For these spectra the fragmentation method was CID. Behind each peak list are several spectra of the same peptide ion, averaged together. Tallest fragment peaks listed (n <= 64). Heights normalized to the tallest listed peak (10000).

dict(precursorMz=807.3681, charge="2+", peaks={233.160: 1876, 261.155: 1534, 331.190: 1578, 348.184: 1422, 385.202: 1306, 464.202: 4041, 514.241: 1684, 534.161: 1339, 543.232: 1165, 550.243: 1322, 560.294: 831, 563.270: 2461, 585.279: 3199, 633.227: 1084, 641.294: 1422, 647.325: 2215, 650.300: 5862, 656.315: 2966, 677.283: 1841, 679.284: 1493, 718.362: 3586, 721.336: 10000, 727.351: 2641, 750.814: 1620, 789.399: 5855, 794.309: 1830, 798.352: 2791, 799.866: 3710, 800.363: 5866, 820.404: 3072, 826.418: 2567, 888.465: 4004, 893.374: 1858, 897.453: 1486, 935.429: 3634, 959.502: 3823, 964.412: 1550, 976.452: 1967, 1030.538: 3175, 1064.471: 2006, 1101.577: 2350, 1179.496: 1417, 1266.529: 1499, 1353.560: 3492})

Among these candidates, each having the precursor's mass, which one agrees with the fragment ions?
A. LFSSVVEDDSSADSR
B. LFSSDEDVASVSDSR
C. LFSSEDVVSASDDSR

Option B, LFSSDEDVASVSDSR.

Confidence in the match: very high, 99%
Matched peaks: 233.160 is a2 | 261.155 is b2 | 348.184 is b3 | 464.202 is y4 | 550.243 is b5 | 563.270 is y5 | 650.300 is y6 | 677.283 is y13^2 | 679.284 is b6 | 721.336 is y7 | 750.814 is y14^2 | 794.309 is b7 | 798.352 is precursor-18^2 | 820.404 is y8 | 893.374 is b8 | 935.429 is y9 | 964.412 is b9 | 1064.471 is y10 | 1179.496 is y11 | 1266.529 is y12 | 1353.560 is y13